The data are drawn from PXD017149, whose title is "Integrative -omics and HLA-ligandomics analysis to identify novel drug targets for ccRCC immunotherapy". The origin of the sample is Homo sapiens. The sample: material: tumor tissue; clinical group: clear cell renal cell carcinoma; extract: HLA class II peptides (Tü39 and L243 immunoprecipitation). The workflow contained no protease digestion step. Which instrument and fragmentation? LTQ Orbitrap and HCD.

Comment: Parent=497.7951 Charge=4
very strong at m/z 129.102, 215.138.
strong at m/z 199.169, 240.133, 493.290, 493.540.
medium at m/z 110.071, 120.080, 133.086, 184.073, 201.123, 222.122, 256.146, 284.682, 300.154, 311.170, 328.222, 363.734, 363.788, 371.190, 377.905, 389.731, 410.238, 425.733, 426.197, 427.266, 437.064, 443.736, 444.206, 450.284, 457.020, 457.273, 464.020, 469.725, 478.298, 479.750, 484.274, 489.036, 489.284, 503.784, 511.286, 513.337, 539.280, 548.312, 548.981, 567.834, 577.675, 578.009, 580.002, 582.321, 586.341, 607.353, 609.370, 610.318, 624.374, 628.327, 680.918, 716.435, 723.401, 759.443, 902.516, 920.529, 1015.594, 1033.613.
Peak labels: y2 (215.138) | y3 (328.222) | y5 (513.337) | y7^2+ (389.731) | y9^2+ (503.784) | y10^2+ (567.834) | y11^2+ (624.374) | y12^2+ (680.918) | y13^2+ (716.435) | y16^3+ (577.675) | b4 (444.206) | b6 (628.327) | b2-H2O (240.133) | b3-H2O (311.170) | b4-H2O (426.197) | b5-H2O (539.280) | b6-H2O (610.318) | b7-H2O (723.401) | prec-H2O^4+ (493.290) | prec-NH3^4+ (493.540) | ADI internal (300.154) | ADIA internal (371.190) | QGKL internal (427.266) | immonium H (110.071) | y16^3+ M+1 (578.009)
Interpretation: EKADIALIKIDHQGKLPV [very high]
Formula: C90H154N24O26 | Mass error: +2.4 ppm | Intensity explained: 50% | Bonds covered: 11 of 17 | Protein: Serine protease HTRA1 (HTRA1, Q92743) | Species: Homo sapiens | Residues the ladder does not order: E1-K2, A3-D4, I10-D11, H12-Q13, G14-K15, P17-V18